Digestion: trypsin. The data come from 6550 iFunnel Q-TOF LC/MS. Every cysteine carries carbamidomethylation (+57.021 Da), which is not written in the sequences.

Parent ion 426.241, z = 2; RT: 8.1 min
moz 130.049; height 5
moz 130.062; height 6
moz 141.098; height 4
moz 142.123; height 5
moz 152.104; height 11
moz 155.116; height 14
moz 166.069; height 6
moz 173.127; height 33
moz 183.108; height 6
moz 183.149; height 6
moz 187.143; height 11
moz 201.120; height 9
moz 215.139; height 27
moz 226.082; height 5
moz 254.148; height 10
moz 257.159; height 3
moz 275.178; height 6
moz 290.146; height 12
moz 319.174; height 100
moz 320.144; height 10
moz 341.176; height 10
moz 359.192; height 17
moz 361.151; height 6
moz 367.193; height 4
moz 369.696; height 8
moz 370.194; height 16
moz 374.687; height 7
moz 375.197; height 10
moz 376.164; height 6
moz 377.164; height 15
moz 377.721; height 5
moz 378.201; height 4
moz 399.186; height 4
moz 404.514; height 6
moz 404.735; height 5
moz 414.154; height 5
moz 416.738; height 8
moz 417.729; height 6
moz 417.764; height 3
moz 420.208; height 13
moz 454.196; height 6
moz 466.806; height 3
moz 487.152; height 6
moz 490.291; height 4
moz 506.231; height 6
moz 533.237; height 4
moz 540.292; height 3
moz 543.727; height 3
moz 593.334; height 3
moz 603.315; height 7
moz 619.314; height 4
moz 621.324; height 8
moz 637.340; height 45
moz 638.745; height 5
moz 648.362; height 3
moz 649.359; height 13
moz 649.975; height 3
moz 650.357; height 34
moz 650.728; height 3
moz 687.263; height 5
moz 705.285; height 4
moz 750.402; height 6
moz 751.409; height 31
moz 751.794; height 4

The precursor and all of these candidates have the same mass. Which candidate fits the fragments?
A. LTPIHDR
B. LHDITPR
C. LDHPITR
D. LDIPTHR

A, that is, LTPIHDR.

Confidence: fairly confident, 95%
Fragment matches: a2 at 187.143; b2 at 215.139; y2 at 290.146; y5(2+) at 319.174; y6(2+) at 369.696; precursor-NH3(2+) at 417.729; y4 at 540.292; y5 at 637.340